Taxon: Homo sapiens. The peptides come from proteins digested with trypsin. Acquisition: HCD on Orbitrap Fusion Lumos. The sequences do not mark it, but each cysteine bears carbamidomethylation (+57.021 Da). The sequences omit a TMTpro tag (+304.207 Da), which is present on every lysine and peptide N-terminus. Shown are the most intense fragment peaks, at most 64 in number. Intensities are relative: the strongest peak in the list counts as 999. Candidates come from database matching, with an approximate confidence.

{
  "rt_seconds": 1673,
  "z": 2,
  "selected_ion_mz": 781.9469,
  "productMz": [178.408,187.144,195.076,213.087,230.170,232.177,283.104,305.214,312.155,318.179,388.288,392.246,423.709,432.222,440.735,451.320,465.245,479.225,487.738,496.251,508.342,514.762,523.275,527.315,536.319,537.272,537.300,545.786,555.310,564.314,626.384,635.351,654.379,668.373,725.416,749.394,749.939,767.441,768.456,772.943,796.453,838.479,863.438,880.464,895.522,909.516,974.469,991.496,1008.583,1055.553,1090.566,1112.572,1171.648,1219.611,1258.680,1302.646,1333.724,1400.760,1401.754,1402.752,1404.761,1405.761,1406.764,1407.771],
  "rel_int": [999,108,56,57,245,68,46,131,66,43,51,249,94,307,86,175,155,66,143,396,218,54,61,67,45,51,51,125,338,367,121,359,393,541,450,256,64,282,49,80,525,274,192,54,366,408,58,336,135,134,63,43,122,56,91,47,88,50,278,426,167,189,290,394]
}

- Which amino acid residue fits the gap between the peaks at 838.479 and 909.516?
  It works out to 71.037, which fits alanine (A) (residue mass 71.037).

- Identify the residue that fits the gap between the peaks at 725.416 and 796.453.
  Difference 71.037, in line with alanine (A) (residue mass 71.037).

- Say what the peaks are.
  y1 = 451.320, y2 = 508.342, y3 = 668.373, y4 = 767.441, y5 = 838.479, y6 = 909.516, y7 = 1008.583, y8 = 1171.648, b1 = 392.246, b2 = 555.310, b3 = 654.379, b4 = 725.416, b5 = 796.453, b6 = 895.522, b7 = 1055.553, b8 = 1112.572, b2-H2O = 537.300, a2 = 527.315, a3 = 626.384, a5 = 768.456, p-H2O++ = 772.943, whole tag = 305.214

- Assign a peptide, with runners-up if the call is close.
  1. SYVAAVCGK [0.99]

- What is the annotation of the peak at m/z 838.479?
  Peak m/z 838.479 -> y5: the last 5 residues (AVCGK), charge 1+.

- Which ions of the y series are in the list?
  y1, y2, y3, y4, y5, y6, y7 and y8.

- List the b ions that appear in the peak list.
  b1, b2, b3, b4, b5, b6, b7 and b8.